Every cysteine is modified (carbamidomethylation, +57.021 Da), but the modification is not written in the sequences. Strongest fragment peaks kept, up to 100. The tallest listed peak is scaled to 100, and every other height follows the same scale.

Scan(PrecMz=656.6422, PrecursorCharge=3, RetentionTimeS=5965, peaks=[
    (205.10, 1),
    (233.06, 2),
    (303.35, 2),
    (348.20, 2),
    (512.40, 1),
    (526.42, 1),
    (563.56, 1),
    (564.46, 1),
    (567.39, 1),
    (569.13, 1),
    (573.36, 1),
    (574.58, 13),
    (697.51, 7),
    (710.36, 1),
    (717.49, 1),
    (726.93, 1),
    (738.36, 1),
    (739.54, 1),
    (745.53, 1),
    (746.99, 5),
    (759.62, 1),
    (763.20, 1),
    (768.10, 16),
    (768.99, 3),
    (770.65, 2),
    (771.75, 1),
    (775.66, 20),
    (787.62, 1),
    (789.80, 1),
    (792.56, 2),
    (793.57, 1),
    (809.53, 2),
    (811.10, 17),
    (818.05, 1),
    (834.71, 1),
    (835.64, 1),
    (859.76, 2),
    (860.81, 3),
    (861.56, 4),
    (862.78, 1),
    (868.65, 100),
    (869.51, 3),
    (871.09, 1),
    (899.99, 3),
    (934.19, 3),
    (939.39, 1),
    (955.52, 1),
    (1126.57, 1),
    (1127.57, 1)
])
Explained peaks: 697.51 y12++ | 746.99 y13++ | 775.66 y14++ | 811.10 y15++ | 868.65 y16++ | 934.19 y17++ | 348.20 b3
Candidates, best first:
1. TMDAGVNVSSLSWDSDKR, probable, 90%
Modified residues: none | Formula: C81H130N24O31S | Theoretical neutral mass: 1966.9055 Da | Explained intensity: 63% | Protein match: Outer membrane protein (B9G79_05480, A0A1Z3ND74) | Residues the ladder does not order: N7-R18

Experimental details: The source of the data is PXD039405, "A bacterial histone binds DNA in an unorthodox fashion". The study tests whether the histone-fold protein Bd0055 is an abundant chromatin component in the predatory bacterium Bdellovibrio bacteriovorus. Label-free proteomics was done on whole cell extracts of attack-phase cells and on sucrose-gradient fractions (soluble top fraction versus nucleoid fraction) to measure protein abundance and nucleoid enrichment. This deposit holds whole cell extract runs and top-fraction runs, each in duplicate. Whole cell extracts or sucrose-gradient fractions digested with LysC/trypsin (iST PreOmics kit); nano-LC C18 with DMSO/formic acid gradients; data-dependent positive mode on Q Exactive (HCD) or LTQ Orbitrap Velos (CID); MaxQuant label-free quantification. Sample details: organism: Bdellovibrio bacteriovorus; material: cells; extract: sucrose gradient top fraction (soluble cytosolic proteins); method: LTQ Orbitrap Velos, CID, 120 min stepped gradient. Peptides were generated by digestion with trypsin. Ions fragmented via CID. Expect fragment mass errors of up to 0.5 m/z.